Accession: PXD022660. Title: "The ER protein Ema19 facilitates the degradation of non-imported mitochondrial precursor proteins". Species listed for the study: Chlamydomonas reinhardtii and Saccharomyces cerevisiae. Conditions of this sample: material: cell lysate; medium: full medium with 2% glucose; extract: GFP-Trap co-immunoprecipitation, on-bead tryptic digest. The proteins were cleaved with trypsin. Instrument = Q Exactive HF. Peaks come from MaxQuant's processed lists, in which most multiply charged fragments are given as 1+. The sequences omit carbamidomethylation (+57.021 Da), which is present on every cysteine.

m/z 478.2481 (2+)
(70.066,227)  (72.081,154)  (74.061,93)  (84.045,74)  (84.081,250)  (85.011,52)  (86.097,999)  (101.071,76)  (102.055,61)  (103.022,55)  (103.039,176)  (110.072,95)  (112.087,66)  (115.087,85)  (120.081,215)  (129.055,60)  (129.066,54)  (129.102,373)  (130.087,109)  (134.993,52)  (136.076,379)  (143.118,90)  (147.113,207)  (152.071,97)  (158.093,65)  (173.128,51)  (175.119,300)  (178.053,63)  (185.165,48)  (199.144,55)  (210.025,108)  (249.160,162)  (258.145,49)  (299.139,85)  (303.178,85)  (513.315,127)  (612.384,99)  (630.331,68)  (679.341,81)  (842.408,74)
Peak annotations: y1 = 147.113, y5 = 679.341, y6 = 842.408, y1-18 = 129.102, y1-17 = 130.087, y2-17 = 258.145, a2 = 249.160, immonium E-18 = 84.045, immonium K-17 = 84.081, immonium L/I = 86.097, immonium Q = 101.071, immonium E = 102.055, immonium F = 120.081, immonium Y = 136.076
Top hit: IYEQFQK, 0.95
Modified residues: none; Chemical formula: C45H66N10O13; Calculated mass: 954.4811 Da; Precursor mass error: +0.6 ppm; Matched intensity: 55%; Bonds covered: 3 of 6; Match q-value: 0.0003; Protein: Phospholipid-transporting ATPase NEO1 (NEO1, P40527); Precursor neutral mass: 954.482 Da